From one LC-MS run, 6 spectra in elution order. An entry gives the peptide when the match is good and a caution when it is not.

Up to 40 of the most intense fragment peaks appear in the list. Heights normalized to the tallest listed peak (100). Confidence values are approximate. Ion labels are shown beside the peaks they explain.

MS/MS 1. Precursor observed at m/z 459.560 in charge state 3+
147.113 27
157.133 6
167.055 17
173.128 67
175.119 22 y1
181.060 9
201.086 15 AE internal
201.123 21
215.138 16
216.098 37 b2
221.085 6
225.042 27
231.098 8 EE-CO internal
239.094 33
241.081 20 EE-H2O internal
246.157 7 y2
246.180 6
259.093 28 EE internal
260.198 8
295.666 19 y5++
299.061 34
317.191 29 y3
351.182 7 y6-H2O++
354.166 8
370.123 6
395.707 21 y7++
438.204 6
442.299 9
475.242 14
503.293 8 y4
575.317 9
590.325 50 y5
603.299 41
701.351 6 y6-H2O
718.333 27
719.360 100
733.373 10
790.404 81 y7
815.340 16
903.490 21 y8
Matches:
1. SQEEIAESK[Carboxymethyl]AAR (favoured, 75%)

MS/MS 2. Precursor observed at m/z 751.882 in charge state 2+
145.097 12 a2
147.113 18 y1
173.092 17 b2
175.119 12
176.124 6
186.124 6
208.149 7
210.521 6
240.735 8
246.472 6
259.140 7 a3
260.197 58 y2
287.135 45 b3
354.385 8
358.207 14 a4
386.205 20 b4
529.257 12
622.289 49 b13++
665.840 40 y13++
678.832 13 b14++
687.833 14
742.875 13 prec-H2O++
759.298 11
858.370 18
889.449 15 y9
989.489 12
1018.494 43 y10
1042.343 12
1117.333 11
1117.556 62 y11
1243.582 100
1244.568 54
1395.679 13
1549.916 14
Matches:
1. TANVVEHAAAAADLK with a sodium ion in place of a proton (+21.982 Da) (unlocalised) (probable, 90%)

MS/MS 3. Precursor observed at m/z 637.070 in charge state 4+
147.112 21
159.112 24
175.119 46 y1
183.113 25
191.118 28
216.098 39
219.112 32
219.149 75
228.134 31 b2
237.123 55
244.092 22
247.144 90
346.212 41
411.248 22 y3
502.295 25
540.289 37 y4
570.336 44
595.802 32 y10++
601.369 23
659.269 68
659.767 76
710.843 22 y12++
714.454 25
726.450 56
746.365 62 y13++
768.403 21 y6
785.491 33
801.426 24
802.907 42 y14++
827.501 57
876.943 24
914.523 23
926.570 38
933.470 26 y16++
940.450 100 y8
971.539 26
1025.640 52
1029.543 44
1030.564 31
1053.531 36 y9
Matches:
1. LNTYSVNFLAETHLGDEVEVHR isolated at M+2 (secure, 99%)
Chemical formula: C112H171N31O37 | Backbone bonds with an ion: 12 of 21

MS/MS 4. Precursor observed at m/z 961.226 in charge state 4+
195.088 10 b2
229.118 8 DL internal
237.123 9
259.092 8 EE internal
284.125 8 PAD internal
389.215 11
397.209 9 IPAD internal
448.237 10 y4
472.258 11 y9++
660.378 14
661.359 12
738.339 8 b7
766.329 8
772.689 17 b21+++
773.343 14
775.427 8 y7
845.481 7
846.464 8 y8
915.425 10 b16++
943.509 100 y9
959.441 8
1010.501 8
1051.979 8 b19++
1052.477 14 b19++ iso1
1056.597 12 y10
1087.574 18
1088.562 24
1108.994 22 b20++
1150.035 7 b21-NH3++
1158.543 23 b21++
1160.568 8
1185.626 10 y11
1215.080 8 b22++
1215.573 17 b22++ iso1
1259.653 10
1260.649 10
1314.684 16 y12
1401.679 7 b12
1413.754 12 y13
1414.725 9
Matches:
1. GHVDLTDMK[Carbamidomethyl]AYINQGESGENVLVEEIPADLVETAK (outside chance, 35%)

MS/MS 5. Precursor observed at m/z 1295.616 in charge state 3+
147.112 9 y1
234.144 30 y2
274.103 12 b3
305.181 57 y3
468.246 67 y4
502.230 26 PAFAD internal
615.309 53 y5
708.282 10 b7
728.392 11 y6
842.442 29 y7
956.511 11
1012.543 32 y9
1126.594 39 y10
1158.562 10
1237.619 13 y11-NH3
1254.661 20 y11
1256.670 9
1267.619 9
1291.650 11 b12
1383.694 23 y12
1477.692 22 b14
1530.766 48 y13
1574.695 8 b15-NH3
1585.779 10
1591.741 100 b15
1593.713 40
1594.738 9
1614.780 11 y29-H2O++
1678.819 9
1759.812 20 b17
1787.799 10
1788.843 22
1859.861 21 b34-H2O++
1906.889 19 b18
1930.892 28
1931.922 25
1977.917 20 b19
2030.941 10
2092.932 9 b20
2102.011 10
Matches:
1. SADFSEAVQTVRDANPAFADLM[Oxidation]FEQNGLNLFYASK isolated at M+2 (secure, 99%)
Chemical formula: C172H256N44O57S | Backbone bonds with an ion: 21 of 34

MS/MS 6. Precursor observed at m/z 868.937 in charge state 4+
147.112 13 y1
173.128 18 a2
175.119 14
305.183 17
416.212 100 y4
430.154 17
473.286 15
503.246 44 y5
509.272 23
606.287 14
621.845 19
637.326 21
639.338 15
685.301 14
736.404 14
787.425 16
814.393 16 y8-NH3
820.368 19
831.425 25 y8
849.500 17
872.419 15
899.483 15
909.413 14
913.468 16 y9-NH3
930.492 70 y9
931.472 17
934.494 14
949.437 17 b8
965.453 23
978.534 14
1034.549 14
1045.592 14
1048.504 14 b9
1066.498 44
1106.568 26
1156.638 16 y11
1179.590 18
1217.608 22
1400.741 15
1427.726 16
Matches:
1. TVFQTEQDVYLLTSTGSGGMEALLVNTLSPGDK isolated at M+1 (uncertain, 45%)
2. TVFQTQEDVYLLTSTGSGGMEALLVNTLSPGDK isolated at M+1 (uncertain, 40%)
Different peptides fit this precursor.

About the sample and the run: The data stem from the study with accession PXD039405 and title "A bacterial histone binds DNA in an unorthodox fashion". The sample: organism: Bdellovibrio bacteriovorus; material: cells; extract: whole cell extract; method: Q Exactive, HCD, 120 min gradient. The digest was prepared with trypsin. Frag. method: HCD.